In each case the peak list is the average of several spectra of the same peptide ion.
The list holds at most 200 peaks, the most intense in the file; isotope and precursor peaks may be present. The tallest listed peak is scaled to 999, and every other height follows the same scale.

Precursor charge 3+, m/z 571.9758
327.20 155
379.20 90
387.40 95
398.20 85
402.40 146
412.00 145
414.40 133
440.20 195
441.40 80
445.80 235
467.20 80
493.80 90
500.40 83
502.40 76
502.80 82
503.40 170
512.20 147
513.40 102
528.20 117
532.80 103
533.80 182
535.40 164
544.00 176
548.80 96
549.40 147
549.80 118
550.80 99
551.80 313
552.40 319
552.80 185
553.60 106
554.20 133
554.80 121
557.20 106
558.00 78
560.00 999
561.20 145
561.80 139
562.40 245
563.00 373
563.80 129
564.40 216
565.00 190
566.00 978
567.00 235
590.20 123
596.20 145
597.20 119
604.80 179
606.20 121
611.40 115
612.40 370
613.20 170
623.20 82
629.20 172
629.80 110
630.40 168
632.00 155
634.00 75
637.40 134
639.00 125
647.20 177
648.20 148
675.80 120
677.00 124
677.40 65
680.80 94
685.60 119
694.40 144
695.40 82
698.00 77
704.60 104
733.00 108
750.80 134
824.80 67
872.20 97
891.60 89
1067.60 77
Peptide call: VNILGDVIDQGSTNLR
Match probability: 99%
Could also be: -
Modified residues: none
Elemental formula: C72H124N22O26
Calculated monoisotopic mass: 1712.9057 Da
Matched intensity: 29%
Residues whose order the peaks leave open: V1-I3, G5-D6, D9-Q10, N14-R16
Peak annotations: 327.20 -> b3 | 402.40 -> y3 | 440.20 -> b4 | 441.40 -> b4 iso1 | 445.80 -> y8^2 | 502.40 -> y9^2 | 503.40 -> y4 | 551.80 -> y10^2 | 563.00 -> b11^2 | 566.00 -> precursor-18^3 | 590.20 -> y5 | 612.40 -> b6 | 647.20 -> y6 | 694.40 -> y13^2 or b7-17 | 1067.60 -> b10

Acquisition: The sample under study is from Danio rerio. Fragmentation type: CID. Fragment masses are of low resolution, good to about 0.5 m/z.